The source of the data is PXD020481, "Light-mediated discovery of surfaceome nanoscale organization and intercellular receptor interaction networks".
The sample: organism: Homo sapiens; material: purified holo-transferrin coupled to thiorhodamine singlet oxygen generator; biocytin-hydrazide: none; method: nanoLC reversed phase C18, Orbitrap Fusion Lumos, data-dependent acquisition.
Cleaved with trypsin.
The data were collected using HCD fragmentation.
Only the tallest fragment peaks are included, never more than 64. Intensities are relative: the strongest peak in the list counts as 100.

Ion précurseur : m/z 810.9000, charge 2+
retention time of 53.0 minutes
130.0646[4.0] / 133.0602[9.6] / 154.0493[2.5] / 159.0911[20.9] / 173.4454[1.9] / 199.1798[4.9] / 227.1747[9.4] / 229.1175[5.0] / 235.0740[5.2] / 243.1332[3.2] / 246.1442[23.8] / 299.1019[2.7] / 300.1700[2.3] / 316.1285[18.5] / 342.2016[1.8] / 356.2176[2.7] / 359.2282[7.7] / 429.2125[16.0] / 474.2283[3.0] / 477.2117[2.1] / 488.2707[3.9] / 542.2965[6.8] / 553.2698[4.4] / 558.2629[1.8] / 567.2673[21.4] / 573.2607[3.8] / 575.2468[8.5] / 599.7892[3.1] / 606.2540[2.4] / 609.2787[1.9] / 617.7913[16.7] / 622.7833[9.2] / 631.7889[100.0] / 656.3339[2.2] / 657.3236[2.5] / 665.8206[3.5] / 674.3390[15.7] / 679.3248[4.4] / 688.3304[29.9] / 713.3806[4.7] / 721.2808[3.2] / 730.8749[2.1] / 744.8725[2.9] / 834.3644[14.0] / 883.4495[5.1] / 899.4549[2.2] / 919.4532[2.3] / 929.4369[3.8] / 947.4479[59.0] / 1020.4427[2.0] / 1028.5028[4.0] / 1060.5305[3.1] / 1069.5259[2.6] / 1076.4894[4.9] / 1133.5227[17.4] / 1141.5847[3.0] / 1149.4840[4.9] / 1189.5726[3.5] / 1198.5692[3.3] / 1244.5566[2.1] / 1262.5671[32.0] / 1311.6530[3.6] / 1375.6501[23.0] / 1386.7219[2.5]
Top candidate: SM[Oxidation]GGKEDLIWELLN (99%)
Precursor error: -0.7 ppm; Bond coverage: 10 of 13; Source protein: Serotransferrin (TF, P02787); Residues: 274-287; Measured neutral mass: 1619.785 Da
Ions assigned:
  133.0602 y1
  159.0911 imm W
  199.1798 LI-CO internal
  227.1747 LI internal
  229.1175 y2-NH3
  235.0740 b2
  243.1332 EL internal
  246.1442 y2
  300.1700 IW internal
  316.1285 WE internal
  342.2016 y3-NH3
  356.2176 ELL internal
  359.2282 y3
  429.2125 IWE internal
  474.2283 b9++
  477.2117 b5
  488.2707 y4
  542.2965 LIWE internal
  558.2629 b10-H2O++
  567.2673 b10++
  606.2540 b6
  622.7833 b11-H2O++
  631.7889 b11++
  656.3339 y5-H2O
  657.3236 y5-NH3
  679.3248 b12-H2O++
  688.3304 b12++
  721.2808 b7
  744.8725 b13++
  834.3644 b8
  883.4495 b9-CH4SO
  919.4532 a9
  929.4369 b9-H2O
  947.4479 b9
  1069.5259 b10-CH4SO
  1133.5227 b10
  1198.5692 b11-CH4SO
  1244.5566 b11-H2O
  1262.5671 b11
  1311.6530 b12-CH4SO
  1375.6501 b12
  1386.7219 y12